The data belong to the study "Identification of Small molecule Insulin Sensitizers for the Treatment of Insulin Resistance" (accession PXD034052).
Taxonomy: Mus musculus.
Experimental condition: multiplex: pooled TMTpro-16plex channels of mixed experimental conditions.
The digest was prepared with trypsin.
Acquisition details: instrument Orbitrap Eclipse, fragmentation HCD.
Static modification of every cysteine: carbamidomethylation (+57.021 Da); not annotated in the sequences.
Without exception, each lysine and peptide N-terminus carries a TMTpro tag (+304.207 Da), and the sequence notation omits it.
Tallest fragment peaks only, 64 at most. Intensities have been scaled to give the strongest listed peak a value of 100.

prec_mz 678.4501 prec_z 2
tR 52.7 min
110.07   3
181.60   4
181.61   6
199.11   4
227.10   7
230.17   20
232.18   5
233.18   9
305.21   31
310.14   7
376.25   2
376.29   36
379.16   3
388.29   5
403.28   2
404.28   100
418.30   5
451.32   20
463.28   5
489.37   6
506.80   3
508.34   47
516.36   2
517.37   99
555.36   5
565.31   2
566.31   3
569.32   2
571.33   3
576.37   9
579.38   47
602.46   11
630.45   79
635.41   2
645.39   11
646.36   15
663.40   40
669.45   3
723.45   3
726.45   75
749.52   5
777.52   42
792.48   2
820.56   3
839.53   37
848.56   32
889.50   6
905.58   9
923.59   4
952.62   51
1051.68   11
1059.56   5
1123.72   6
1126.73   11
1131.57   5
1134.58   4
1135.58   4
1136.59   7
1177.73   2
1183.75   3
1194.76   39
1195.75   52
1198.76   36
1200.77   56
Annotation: 451.32 [y1]; 508.34 [y2]; 579.38 [y3]; 726.45 [y4]; 839.53 [y5]; 952.62 [y6]; 404.28 [b1]; 517.37 [b2]; 630.45 [b3]; 777.52 [b4]; 848.56 [b5]; 905.58 [b6]; 376.29 [a1]; 489.37 [a2]; 602.46 [a3]; 749.52 [a4]; 820.56 [a5]; 669.45 [p-H2O^2+]; 305.21 [tag ion]
Likeliest peptide: VLIFAGK
Probability correct: 99%
Alternative assignments: n/a
Chemical formula: C53[13C]14H112N10[15N]4O14; Monoisotopic mass: 1354.8834 Da; Precursor error: +1.7 ppm; Share of listed intensity explained: 62%; Cleavages seen: 6 of 6; Precursor neutral mass: 1354.886 Da; Stretches of unproven order: none